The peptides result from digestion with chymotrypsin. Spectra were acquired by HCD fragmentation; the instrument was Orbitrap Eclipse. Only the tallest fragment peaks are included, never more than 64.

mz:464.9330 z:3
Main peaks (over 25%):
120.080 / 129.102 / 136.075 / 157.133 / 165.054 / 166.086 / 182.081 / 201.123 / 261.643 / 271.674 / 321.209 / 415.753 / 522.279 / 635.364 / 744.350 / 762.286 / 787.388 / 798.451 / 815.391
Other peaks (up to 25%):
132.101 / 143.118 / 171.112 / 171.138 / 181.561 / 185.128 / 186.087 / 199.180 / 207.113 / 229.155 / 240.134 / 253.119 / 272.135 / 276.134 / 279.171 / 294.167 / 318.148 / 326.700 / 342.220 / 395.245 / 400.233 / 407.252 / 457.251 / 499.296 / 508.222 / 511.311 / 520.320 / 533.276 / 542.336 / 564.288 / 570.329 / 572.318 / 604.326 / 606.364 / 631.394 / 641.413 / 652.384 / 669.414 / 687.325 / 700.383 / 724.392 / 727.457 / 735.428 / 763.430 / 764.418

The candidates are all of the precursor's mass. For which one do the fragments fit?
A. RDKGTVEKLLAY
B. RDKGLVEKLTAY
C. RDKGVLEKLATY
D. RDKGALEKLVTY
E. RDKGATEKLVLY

Pick B, RDKGLVEKLTAY.

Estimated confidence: 0.99
Fragment annotation: 182.081 [y1] | 136.075 [immonium Y] | 798.451 [b7] | 520.320 [b9++] | 511.311 [b9-H2O++] | 570.329 [b5] | 400.233 [b3] | 652.384 [b6-NH3] | 253.119 [y2] | 724.392 [y6] | 457.251 [b4] | 669.414 [b6] | 272.135 [b2] | 641.413 [a6] | 606.364 [b11++] | 326.700 [b6-NH3++]